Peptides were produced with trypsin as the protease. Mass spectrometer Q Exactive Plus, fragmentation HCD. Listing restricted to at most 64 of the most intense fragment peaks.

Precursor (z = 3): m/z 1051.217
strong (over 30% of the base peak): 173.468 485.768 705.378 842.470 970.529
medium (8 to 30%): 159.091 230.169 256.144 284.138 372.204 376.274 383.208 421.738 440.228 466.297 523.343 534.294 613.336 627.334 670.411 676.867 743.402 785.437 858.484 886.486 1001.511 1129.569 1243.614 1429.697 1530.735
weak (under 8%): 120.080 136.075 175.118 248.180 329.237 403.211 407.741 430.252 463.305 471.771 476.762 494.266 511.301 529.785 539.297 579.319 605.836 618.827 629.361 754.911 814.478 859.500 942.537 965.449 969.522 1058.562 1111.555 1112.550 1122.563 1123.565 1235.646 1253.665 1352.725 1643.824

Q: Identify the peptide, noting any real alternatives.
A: [TMT6plex]-VHYNVQPWVGVLTWNQDTDFFK[TMT6plex], 0.99

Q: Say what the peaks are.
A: 120.080 = imm. F; 136.075 = imm. Y; 159.091 = imm. W; 230.169 = cleaved tag; 256.144 = internal PW-CO; 284.138 = internal PW; 329.237 = b1; 372.204 = b4++; 376.274 = y1; 383.208 = internal PWV; 421.738 = b5++; 440.228 = internal PWVG; 466.297 = b2; 476.762 = b6-H2O++; 485.768 = b6++; 523.343 = y2; 534.294 = b7++; 539.297 = internal PWVGV; 627.334 = b8++; 629.361 = b3; 670.411 = y3; 676.867 = b9++; 705.378 = b10++; 743.402 = b4; 754.911 = b11++; 785.437 = y4; 814.478 = a5; 842.470 = b5; 886.486 = y5; 942.537 = a6; 970.529 = b6; 1001.511 = y6; 1111.555 = y7-H2O; 1112.550 = y7-NH3; 1129.569 = y7; 1235.646 = b8-H2O; 1243.614 = y8; 1253.665 = b8; 1352.725 = b9; 1429.697 = y9; 1530.735 = y10; 1643.824 = y11

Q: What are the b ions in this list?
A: b1, b2, b3, b4, b5, b6, b7, b8, b9, b10 and b11.

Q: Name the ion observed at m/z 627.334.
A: Peak at m/z 627.334, assigned b8++: the first 8 residues (VHYNVQPW), charge 2+.